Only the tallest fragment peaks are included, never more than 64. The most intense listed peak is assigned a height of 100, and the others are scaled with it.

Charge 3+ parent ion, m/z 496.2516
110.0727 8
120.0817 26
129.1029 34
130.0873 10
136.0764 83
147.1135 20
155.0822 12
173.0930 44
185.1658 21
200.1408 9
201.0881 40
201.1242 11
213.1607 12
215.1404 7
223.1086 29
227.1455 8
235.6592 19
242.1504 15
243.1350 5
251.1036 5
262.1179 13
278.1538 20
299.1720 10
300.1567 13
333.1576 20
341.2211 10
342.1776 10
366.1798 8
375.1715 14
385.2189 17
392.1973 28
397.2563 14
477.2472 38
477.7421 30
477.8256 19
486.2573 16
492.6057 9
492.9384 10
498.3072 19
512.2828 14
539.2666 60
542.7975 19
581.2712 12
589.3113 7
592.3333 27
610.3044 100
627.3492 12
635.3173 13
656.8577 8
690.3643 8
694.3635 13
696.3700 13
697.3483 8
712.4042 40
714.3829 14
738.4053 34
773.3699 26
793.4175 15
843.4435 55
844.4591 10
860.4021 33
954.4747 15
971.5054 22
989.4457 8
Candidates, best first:
- AKNALESYAFNMK - 99%
Modifications: none
Bond coverage: 10 of 12
Labelled peaks:
imm F: 120.0817
y1-H2O: 129.1029
y1-NH3: 130.0873
imm Y: 136.0764
y1: 147.1135
b2: 200.1408
y2: 278.1538
NAL internal: 299.1720
AFN internal: 333.1576
y3-NH3: 375.1715
b4: 385.2189
y3: 392.1973
b5: 498.3072
y4: 539.2666
y5: 610.3044
b6: 627.3492
b7-H2O: 696.3700
b7-NH3: 697.3483
b7: 714.3829
y6: 773.3699
y7: 860.4021
y8: 989.4457

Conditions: The biological material was derived from Homo sapiens. MS/MS fragmentation: HCD.